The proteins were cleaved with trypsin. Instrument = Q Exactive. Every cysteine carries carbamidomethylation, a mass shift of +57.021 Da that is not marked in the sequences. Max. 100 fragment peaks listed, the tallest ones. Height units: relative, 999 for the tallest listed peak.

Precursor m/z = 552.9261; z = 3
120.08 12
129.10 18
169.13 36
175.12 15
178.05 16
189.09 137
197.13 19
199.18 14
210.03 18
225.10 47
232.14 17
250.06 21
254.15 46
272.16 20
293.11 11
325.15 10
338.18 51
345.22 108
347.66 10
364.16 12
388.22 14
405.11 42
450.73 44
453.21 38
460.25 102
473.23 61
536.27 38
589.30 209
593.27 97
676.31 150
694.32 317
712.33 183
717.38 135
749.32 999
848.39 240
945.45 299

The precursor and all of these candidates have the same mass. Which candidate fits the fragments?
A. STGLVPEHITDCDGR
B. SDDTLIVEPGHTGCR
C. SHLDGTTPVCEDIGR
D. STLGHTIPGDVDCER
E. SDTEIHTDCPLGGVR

C - SHLDGTTPVCEDIGR. Ion matches (b and y): 3 for A, 1 for B, 13 for C, 2 for D and 1 for E.

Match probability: 0.99
Ion assignments: 169.13 = int PV-28, 175.12 = y1, 197.13 = int PV, 225.10 = b2, 232.14 = y2, 338.18 = b3, 345.22 = y3, 347.66 = b7-18^2, 405.11 = int CED, 453.21 = b4, 460.25 = y4, 473.23 = y8^2, 589.30 = y5, 593.27 = b6-18, 694.32 = b7-18, 712.33 = b7, 749.32 = y6, 848.39 = y7, 945.45 = y8